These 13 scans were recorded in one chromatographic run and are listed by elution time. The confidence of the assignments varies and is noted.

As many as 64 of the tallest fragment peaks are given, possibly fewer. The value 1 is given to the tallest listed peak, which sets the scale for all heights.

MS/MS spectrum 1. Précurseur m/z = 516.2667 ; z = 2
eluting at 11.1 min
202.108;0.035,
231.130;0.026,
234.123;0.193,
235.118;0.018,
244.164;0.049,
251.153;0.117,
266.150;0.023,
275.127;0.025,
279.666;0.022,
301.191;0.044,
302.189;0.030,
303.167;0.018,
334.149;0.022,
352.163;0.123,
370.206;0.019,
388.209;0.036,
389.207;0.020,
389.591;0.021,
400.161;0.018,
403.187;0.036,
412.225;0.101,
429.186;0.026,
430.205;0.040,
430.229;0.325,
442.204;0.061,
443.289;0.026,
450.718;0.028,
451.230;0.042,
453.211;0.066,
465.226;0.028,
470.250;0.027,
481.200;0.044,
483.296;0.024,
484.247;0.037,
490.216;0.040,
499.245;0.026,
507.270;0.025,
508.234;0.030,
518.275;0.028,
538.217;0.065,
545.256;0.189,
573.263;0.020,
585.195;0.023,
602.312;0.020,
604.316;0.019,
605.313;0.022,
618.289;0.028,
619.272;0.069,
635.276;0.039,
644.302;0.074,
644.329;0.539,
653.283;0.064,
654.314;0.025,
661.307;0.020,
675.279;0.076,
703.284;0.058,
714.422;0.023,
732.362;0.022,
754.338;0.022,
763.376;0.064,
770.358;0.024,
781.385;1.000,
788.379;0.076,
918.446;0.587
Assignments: 244.164 y2+ +PK | 301.191 y3+ +G | 430.229 y4+ +E | 545.256 y5+ +D | 644.329 y6+ +V | 781.385 y7+ +H | 918.446 y8+ +H | 251.153 b2+ +IH | 388.209 b3+ +H | 602.312 b5+ +VD | 788.379 b7+ +EG | 412.225 y4-H2O+ | 763.376 y7-H2O+ | 450.718 y8-H2O++ | 770.358 b7-H2O+ | 507.270 precursor-H2O++ | 275.127 int(HH) | 352.163 int(HVD)
Top hit: IHHVDEGPK (confidence 0.99)
Mods: none
Chemical formula: C45H70N14O14
Calculated monoisotopic mass: 1030.5196 Da
Precursor mass error: -0.7 ppm
Source protein: Haloalkane dehalogenase (dhmA, B8H3S9)
Organism: Caulobacter vibrioides

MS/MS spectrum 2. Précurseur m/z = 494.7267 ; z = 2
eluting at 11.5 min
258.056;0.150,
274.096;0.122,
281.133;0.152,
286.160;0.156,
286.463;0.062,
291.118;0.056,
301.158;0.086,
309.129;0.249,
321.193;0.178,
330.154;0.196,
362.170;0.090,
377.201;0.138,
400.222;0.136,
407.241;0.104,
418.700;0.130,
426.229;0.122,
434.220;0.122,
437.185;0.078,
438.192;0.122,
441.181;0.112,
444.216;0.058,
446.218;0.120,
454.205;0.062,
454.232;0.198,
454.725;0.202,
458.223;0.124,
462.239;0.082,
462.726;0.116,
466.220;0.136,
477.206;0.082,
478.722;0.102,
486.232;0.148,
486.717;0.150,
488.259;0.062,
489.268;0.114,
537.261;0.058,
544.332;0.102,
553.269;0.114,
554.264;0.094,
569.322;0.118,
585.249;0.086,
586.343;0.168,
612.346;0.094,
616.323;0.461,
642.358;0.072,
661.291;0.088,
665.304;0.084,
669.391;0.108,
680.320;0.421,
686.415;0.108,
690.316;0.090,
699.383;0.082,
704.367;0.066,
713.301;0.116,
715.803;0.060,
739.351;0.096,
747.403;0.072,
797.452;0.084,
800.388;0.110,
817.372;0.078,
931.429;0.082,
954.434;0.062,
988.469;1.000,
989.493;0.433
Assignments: 680.320 y5+ | 817.372 y6+ +H | 931.429 y7+ +N | 466.220 y7++ | 309.129 b3+ +GNH | 437.185 b4+ +Q | 488.259 y4-CH4SO+ | 616.323 y5-CH4SO+ | 291.118 b3-H2O+ | 281.133 a3+ | 462.726 precursor-CH4SO++
Top hit: GNHQVM[Oxidation]MR (confidence 0.55); else GNHQVMM[Oxidation]R (confidence 0.30)
The peaks do not settle the modification site.
Source protein: Aconitate hydratase (acnA, A0A0H3CE29)
Organism: Caulobacter vibrioides

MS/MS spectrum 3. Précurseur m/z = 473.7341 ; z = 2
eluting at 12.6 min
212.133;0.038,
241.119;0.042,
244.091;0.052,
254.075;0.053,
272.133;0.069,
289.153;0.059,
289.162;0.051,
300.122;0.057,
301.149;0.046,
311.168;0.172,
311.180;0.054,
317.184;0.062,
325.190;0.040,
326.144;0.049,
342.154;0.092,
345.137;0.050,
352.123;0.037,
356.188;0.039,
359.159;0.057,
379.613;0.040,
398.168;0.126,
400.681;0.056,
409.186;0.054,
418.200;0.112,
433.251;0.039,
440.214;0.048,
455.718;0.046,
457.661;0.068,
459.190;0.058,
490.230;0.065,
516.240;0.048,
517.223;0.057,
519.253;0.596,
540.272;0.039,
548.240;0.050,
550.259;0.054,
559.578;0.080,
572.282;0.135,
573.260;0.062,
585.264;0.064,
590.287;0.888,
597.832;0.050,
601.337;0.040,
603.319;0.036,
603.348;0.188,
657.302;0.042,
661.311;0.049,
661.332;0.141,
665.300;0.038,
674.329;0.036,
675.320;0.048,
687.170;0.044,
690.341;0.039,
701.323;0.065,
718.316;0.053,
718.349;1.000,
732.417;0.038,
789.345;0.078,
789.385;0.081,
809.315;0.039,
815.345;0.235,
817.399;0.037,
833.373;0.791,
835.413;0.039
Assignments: 289.162 y2+ +NR | 418.200 y3+ +E | 519.253 y4+ +T | 590.287 y5+ +A | 661.332 y6+ +A | 718.349 y7+ +G | 833.373 y8+ +D | 272.133 y2-NH3+ | 572.282 y5-H2O+ | 573.260 y5-NH3+ | 701.323 y7-NH3+ | 244.091 int(EN) | 301.149 int(GAAT)
Top hit: LDGAATENR (confidence 0.99)
Mods: none
Chemical formula: C37H63N13O16
Calculated monoisotopic mass: 945.4516 Da
Precursor mass error: +2.2 ppm
Source protein: Molybdenum-pterin binding protein mopB (mopB, A0A0H3C3B5)
Organism: Caulobacter vibrioides

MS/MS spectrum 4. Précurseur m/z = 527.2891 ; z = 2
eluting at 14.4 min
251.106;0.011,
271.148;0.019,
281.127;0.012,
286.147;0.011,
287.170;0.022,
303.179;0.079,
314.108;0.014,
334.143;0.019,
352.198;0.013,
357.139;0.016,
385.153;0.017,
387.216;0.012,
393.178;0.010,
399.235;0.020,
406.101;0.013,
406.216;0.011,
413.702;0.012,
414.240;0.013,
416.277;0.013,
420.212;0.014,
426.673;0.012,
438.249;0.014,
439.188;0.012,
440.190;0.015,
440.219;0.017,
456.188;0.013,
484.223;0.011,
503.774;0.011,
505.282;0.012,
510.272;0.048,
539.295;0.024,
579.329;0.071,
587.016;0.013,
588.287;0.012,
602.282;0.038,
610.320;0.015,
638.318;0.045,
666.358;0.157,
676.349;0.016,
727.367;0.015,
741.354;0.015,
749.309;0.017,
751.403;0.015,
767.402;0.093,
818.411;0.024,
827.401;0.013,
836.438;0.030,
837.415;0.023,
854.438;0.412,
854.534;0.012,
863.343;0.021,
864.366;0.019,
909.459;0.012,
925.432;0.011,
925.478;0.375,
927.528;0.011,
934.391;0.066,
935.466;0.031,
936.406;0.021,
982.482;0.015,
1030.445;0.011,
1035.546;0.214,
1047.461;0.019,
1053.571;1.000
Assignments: 303.179 y2+ +QR | 579.329 y4+ +YI | 666.358 y5+ +S | 767.402 y6+ +T | 854.438 y7+ +S | 925.478 y8+ +A | 287.170 b3+ +KAS | 638.318 b6+ +TSY | 751.403 b7+ +I | 286.147 y2-NH3+ | 399.235 y3-NH3+ | 836.438 y7-H2O+ | 837.415 y7-NH3+ | 610.320 a6+ | 1053.571 precursor+ | 439.188 int(STSY)
Top hit: KASTSYIQR (confidence 0.99)
Mods: none
Chemical formula: C45H76N14O15
Calculated monoisotopic mass: 1052.5615 Da
Precursor mass error: +2.1 ppm
Source protein: DNA translocase FtsK (ftsK, Q9A262)
Organism: Caulobacter vibrioides

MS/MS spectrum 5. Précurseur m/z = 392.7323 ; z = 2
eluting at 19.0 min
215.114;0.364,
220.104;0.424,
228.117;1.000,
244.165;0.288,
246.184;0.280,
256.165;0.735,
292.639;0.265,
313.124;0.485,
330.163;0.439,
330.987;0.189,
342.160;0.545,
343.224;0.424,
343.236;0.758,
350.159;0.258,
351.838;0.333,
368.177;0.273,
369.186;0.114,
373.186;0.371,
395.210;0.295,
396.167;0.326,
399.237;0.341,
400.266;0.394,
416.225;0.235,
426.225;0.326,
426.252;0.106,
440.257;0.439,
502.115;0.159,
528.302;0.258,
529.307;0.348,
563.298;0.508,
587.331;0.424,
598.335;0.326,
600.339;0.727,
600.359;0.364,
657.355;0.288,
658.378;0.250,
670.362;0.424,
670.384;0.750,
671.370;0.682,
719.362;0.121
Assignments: 246.184 y2+ +VK | 343.236 y3+ +P | 529.307 y5+ +AD | 600.339 y6+ +A | 671.370 y7+ +A | 256.165 b3+ +IAA | 440.257 y4-H2O+
Top hit: IAAADPVK (confidence 0.80); else LAALGDPK (confidence 0.15)
Another sequence also explains some of the peaks.

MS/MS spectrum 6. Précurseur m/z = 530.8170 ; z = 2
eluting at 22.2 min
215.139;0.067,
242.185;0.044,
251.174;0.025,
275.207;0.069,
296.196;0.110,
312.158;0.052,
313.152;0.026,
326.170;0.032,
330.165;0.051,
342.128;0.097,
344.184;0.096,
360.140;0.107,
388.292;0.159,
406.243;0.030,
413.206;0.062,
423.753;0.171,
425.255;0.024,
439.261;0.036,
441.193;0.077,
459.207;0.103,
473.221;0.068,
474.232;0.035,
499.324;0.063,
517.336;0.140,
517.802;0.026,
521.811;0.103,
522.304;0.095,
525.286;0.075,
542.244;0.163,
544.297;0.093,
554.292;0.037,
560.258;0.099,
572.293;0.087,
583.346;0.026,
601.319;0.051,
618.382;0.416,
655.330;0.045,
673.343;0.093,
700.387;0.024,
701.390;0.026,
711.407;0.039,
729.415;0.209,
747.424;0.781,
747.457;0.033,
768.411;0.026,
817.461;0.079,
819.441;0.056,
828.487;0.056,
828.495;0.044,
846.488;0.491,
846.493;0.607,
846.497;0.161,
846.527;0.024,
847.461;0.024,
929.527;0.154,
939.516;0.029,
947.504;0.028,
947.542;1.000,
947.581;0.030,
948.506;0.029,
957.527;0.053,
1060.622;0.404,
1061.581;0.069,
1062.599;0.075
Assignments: 275.207 y2+ +KK | 388.292 y3+ +L | 517.336 y4+ +E | 618.382 y5+ +T | 747.424 y6+ +E | 846.493 y7+ +V | 423.753 y7++ | 947.542 y8+ +T | 215.139 b2+ +IT | 544.297 b5+ +VET | 673.343 b6+ +E | 499.324 y4-H2O+ | 729.415 y6-H2O+ | 828.487 y7-H2O+ | 929.527 y8-H2O+ | 296.196 b3-H2O+ | 655.330 b6-H2O+ | 768.411 b7-H2O+ | 521.811 precursor-H2O++ | 522.304 precursor-NH3++ | 1060.622 precursor+ | 242.185 int(LK) | 312.158 int(TVE-H2O) | 326.170 int(TEL-H2O) | 330.165 int(TVE) | 342.128 int(ETE-H2O) | 344.184 int(TEL) | 360.140 int(ETE) | 459.207 int(VETE) | 473.221 int(ETEL)
Top hit: ITVETELKK (confidence 0.99)
Mods: none
Chemical formula: C47H85N11O16
Calculated monoisotopic mass: 1059.6176 Da
Precursor mass error: +1.8 ppm
Source protein: Outer membrane protein assembly factor BamA (bamA, A0A0H3C9L0)
Organism: Caulobacter vibrioides

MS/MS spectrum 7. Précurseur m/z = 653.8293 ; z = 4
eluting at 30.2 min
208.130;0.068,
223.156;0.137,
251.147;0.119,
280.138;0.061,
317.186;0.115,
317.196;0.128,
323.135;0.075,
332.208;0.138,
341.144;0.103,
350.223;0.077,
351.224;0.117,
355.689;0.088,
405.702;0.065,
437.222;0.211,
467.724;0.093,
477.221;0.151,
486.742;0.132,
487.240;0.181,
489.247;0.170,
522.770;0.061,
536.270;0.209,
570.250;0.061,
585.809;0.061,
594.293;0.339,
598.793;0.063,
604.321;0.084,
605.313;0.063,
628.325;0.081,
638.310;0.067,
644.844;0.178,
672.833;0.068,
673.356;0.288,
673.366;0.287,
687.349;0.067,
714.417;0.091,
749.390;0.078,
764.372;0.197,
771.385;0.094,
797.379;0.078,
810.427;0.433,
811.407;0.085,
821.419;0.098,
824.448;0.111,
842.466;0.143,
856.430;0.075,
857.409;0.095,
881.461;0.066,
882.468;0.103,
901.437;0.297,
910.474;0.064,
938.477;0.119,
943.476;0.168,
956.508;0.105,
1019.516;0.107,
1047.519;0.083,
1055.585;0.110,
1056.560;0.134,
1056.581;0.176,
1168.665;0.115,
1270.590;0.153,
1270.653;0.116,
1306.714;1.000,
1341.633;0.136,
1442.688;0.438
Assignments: 317.196 y3+ +AAR | 489.247 y5+ +GD | 673.366 y7+ +AI | 810.427 y8+ +H | 881.461 y9+ +A | 938.477 y10+ +G | 1270.590 y13+ +C[Carbamidomethyl]AT | 1341.633 y14+ +A | 1442.688 y15+ +T | 771.385 y16++ +V | 856.430 y18++ +AV | 687.349 y21+++ +PNH | 764.372 b7+ | 901.437 b8+ +H | 486.742 b9++ +A | 536.270 b10++ +V | 585.809 b11++ +V | 857.409 b17-H2O++
Top hit: YGFKGPNHAVVTAC[Carbamidomethyl]ATGAHAIGDAAR (confidence 0.99)
Mods: carbamidomethylation on C14
Chemical formula: C113H174N36O34S
Calculated monoisotopic mass: 2611.2714 Da
Precursor mass error: +6.4 ppm
Source protein: 3-oxoacyl-[acyl-carrier-protein] synthase 2 (CCNA_01750, A0A0H3CA77)
Organism: Caulobacter vibrioides
Likely interfering peptide: HLVDEPQNLIK (2+, m/z 653.36): 350.223 b3+ | 594.293 b5+ | 956.508 y8+ | 1055.585 y9+ | 1168.665 y10+

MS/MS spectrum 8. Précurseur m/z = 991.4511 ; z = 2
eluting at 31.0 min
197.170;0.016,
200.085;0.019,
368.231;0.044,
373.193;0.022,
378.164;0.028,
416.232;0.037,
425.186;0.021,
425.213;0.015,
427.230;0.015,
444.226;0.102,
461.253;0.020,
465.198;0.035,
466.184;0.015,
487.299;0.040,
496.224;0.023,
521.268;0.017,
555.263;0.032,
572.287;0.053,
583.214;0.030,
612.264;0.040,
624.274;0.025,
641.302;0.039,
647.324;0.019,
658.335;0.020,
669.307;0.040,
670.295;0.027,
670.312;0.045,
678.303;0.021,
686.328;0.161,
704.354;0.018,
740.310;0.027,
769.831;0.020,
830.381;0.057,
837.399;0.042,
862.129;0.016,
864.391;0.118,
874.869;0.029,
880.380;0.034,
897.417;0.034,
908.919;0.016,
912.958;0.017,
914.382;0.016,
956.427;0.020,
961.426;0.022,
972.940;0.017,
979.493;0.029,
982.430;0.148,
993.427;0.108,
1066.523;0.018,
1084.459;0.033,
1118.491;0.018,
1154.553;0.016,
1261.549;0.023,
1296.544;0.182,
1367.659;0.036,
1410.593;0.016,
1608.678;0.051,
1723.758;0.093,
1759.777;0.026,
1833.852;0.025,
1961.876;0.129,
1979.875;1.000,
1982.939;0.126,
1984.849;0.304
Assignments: 487.299 y5+ | 647.324 y6+ +C[Carbamidomethyl] | 704.354 y7+ +G | 864.391 y8+ +C[Carbamidomethyl] | 1084.459 y10+ +GY | 1296.544 y12+ +PD | 1410.593 y13+ +N | 769.831 y14++ +Q | 373.193 b4+ | 444.226 b5+ +A | 572.287 b6+ +Q | 686.328 b7+ +N | 1118.491 b11+ | 555.263 b6-NH3+ | 669.307 b7-NH3+ | 416.232 a5+ | 658.335 a7+ | 982.430 precursor-H2O++ | 427.230 int(LAQN)
Top hit: AGMLAQNPDGYC[Carbamidomethyl]GC[Carbamidomethyl]GAAIR (confidence 0.90)
Mods: carbamidomethylation on C12 and carbamidomethylation on C14
Chemical formula: C80H128N26O27S3
Calculated monoisotopic mass: 1980.8604 Da
Precursor mass error: +13.7 ppm
Source protein: 3-oxoadipate enol-lactonase/4-carboxymuconolactone decarboxylase (CCNA_02494, A0A0H3C984)
Organism: Caulobacter vibrioides

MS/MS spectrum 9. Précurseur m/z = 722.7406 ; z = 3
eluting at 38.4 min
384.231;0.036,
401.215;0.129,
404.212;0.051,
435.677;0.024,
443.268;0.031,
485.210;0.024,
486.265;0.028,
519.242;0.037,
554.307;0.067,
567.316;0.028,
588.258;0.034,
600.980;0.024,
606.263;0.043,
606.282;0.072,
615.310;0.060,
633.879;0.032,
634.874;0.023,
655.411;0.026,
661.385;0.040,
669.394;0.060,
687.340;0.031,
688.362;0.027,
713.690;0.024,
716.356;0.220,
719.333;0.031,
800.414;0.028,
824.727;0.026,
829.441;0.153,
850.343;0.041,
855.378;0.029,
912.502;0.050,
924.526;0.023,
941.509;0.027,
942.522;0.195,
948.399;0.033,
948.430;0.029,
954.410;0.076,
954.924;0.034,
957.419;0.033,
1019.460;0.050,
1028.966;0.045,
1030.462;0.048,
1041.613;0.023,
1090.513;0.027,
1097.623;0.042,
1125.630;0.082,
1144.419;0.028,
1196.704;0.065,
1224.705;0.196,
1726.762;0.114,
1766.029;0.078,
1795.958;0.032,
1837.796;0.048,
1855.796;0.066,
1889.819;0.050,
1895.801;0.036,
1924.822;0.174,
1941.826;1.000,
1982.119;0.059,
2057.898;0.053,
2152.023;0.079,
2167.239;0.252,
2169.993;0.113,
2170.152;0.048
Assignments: 401.215 y3+ +PER | 615.310 y5+ +VD | 716.356 y6+ +T | 829.441 y7+ +I | 942.522 y8+ +L | 1041.613 y9+ +V | 1982.119 y18+ | 912.502 b9+ | 1125.630 b11+ +NV | 1224.705 b12+ +V | 669.394 b13++ +L | 1766.029 b17+ | 924.526 y8-H2O+ | 554.307 b11-H2O++ | 1196.704 a12+
Top hit: ALGKDADKLNVVLITVDPER (confidence 0.90)
Mods: none
Chemical formula: C95H164N26O31
Calculated monoisotopic mass: 2165.2056 Da
Precursor mass error: -2.6 ppm
Source protein: SCO1/SenC family protein (CCNA_03618, A0A0H3CC20)
Organism: Caulobacter vibrioides

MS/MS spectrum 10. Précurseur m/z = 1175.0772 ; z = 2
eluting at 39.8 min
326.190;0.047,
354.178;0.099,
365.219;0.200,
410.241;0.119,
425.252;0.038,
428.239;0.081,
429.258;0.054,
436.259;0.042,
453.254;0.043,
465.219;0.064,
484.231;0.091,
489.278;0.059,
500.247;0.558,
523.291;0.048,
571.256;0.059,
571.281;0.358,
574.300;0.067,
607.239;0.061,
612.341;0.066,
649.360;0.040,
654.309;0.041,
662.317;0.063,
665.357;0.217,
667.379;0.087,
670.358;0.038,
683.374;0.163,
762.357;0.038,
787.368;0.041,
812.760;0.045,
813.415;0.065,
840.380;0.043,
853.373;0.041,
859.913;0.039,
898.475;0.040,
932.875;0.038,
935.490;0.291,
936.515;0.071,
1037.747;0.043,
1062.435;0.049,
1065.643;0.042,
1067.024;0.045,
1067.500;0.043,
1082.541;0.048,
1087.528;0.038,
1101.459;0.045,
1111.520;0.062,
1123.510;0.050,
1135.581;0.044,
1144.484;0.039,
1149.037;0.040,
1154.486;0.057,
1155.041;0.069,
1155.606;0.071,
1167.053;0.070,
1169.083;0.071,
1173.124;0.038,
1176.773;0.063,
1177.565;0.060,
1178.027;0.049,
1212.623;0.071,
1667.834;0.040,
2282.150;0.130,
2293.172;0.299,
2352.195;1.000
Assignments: 500.247 y5+ | 571.281 y6+ +A | 670.358 y7+ +V | 935.490 y10+ +PPA | 612.341 b7+ | 683.374 b8+ +A | 1177.565 y12-NH3+ | 410.241 b5-H2O+ | 665.357 b8-H2O+ | 354.178 int(APNA) | 365.219 int(PPAV) | 436.259 int(PPAVA)
Top hit: AAATLPSAPPMM[Oxidation]QMPPAVAPNAAQ (confidence 0.35); else AAATLPSAPPMMQM[Oxidation]PPAVAPNAAQ (confidence 0.30); else AAATLPSAPPM[Oxidation]MQMPPAVAPNAAQ (confidence 0.25)
The peaks do not settle the modification site.
Source protein: Conserved hypothetical membrane protein (CCNA_01724, A0A0H3C8N5)
Organism: Caulobacter vibrioides

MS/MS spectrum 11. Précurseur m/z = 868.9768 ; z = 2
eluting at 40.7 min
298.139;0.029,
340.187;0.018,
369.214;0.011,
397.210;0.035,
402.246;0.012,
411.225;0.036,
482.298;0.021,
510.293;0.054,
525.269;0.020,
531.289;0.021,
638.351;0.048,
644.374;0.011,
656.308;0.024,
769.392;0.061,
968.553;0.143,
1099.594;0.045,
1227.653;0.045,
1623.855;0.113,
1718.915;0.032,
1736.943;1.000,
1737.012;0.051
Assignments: 402.246 y3+ +VQR | 531.289 y4+ +E | 644.374 y5+ +I | 968.553 y8+ +PNL | 1099.594 y9+ +M | 1227.653 y10+ +Q | 1623.855 y14+ | 340.187 b3+ +IPE | 411.225 b4+ +A | 510.293 b5+ +V | 638.351 b6+ +Q | 769.392 b7+ +M | 482.298 a5+ | 1736.943 precursor+ | 298.139 int(PEA) | 397.210 int(PEAV) | 525.269 int(PEAVQ) | 656.308 int(PEAVQM)
Top hit: IPEAVQMPNLIEVQR (confidence 0.99)
Mods: none
Chemical formula: C76H129N21O23S
Calculated monoisotopic mass: 1735.9291 Da
Precursor mass error: +5.7 ppm
Source protein: DNA-directed RNA polymerase subunit beta (rpoB, B8GZW7)
Organism: Caulobacter vibrioides

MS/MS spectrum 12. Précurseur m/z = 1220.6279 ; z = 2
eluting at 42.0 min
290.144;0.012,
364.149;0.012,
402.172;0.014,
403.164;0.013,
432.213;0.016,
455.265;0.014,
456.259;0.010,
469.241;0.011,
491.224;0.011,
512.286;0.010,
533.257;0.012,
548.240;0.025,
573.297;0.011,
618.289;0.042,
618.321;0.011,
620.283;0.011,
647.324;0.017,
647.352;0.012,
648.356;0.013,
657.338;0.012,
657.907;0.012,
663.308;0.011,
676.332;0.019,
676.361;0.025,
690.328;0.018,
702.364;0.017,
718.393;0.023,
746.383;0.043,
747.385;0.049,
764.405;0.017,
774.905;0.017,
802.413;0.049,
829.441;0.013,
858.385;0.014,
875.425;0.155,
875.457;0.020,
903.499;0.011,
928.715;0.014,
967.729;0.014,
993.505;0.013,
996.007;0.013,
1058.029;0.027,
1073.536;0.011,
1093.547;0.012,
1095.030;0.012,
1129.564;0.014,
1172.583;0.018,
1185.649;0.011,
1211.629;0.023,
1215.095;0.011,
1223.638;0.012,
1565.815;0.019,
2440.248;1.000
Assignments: 290.144 y2+ +DR | 432.213 y4+ +AA | 618.289 y6+ +AD | 802.413 y8+ +LA | 1565.815 y16+ | 993.505 y20++ | 455.265 b5+ | 512.286 b6+ +G | 746.383 b8+ +YA | 875.425 b9+ +E | 1073.536 b11+ +PT | 774.905 y16-NH3++ | 657.338 b7-H2O+ | 858.385 b9-NH3+ | 718.393 a8+ | 1211.629 precursor-H2O++ | 2440.248 precursor+ | 364.149 int(YAE)
Top hit: ALAAQGYAEPTPVQAAVLAADAADR (confidence 0.90)
Mods: none
Chemical formula: C106H170N30O36
Calculated monoisotopic mass: 2439.2394 Da
Precursor mass error: +0.8 ppm
Source protein: DEAD-box RNA helicase-like protein (CCNA_01546, A0A0H3C896)
Organism: Caulobacter vibrioides

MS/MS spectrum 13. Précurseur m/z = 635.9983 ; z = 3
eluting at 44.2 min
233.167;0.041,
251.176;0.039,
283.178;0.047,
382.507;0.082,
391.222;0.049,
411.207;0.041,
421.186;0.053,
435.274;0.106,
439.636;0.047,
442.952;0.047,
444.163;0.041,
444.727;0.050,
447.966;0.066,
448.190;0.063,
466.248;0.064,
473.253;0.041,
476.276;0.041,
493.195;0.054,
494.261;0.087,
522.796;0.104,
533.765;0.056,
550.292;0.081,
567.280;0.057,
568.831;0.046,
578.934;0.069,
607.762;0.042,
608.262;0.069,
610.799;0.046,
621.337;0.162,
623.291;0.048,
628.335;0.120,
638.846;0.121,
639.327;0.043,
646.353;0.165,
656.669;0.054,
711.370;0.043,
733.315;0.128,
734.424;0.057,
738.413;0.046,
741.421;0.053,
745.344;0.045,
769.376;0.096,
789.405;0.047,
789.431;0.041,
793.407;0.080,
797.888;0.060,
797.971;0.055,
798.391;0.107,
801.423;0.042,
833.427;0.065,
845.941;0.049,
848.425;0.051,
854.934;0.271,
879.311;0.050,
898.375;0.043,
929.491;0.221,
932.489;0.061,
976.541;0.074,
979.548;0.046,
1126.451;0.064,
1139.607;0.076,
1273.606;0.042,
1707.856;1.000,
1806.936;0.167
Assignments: 435.274 y3+ +IFR | 550.292 y4+ +D | 621.337 y5+ +A | 734.424 y6+ +I | 976.541 y8+ +EI | 1139.607 y9+ +Y | 638.846 y10++ +H | 769.376 y12++ +C[Carbamidomethyl]T | 797.888 y13++ +G | 1707.856 y14+ +L | 1806.936 y15+ +V | 798.391 y13++ M+1
Top hit: VVLGC[Carbamidomethyl]THYEIIADIFR (confidence 0.99)
Mods: carbamidomethylation on C5
Chemical formula: C87H136N22O24S
Calculated monoisotopic mass: 1904.9819 Da
Precursor mass error: -4.6 ppm
Source protein: Glutamate racemase (murI, A0A0H3CCL4)
Organism: Caulobacter vibrioides

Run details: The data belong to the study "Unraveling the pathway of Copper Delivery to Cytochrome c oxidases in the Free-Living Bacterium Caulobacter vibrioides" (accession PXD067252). The sample comes from Caulobacter vibrioides NA1000. Experimental condition: strain: NA1000; material: whole cells. The protein sample was treated with trypsin for digestion. Instrument | timsTOF Pro.